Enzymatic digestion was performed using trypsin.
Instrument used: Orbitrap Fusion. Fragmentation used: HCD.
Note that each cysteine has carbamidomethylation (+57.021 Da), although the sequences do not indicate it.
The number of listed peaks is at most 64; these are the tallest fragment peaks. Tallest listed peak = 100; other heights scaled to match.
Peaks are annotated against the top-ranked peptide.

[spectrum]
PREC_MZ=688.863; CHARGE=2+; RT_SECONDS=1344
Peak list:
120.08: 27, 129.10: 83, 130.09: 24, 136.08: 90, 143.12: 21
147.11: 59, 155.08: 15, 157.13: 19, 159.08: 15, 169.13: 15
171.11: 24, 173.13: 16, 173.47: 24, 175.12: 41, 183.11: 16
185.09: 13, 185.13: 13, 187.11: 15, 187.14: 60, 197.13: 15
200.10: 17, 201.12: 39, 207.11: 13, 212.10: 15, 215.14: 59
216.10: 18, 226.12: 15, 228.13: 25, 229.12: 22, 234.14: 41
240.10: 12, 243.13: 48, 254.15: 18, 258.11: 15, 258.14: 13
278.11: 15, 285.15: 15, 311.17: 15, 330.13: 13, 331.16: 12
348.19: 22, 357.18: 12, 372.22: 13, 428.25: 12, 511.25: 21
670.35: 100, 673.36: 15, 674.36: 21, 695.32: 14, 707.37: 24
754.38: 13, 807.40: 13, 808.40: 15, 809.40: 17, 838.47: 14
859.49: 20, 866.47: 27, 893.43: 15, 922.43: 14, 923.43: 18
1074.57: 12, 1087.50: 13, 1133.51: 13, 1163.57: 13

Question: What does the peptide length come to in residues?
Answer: 12 residues.

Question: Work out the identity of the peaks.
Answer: 129.10 [y(1)-H2O] | 130.09 [y(1)-NH3] | 136.08 [imm(Y)] | 147.11 [y(1)] | 234.14 [y(2)] | 331.16 [y(3)-NH3] | 348.19 [y(3)] | 511.25 [y(4)] | 670.35 [b(6)] | 707.37 [y(6)] | 838.47 [a(8)] | 866.47 [b(8)] | 893.43 [y(8)]

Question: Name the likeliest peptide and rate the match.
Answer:
- RDVLADPVYNSK (confidence 0.99)